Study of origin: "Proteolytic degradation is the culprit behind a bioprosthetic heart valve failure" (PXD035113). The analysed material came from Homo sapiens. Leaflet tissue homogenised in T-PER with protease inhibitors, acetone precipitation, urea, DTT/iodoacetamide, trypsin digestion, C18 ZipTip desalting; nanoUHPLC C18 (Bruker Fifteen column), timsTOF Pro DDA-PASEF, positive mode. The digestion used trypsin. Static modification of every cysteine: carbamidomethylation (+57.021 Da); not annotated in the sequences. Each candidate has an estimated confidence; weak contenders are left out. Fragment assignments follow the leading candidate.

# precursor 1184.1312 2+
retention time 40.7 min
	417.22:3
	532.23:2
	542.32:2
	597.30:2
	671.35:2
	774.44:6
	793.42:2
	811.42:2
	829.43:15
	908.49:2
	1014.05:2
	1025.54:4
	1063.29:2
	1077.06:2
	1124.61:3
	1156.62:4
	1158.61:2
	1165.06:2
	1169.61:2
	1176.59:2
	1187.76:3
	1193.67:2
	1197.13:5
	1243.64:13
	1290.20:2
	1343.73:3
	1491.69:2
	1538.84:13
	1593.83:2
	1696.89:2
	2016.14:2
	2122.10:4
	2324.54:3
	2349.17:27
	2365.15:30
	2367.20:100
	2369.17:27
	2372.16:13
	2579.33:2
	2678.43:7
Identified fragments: 417.22 -> y_4, 774.44 -> y_7 +PLF, 1156.62 -> y_11, 1243.64 -> y_12 +S, 1538.84 -> y_15 +PVV, 1696.89 -> y_17 +GT, 1077.06 -> y_21(2+), 542.32 -> b_5, 829.43 -> b_8 +EGT, 1025.54 -> b_10 +PV, 1124.61 -> b_11 +V, 1593.83 -> b_16, 811.42 -> b_8-H2O, 908.49 -> b_9-H2O
First choice: TIVDLEGTPVVSPDGLPLFGQGR
Conf.: highly likely
Formula: C106H171N27O34
Theoretical neutral mass: 2366.2482 Da
Precursor error: -0.1 ppm
Cleavages seen: 9 of 22
From protein: Fibronectin type III domain-containing protein 1 (FNDC1, Q4ZHG4)
Protein positions: 1391-1413
Measured neutral mass: 2366.248 Da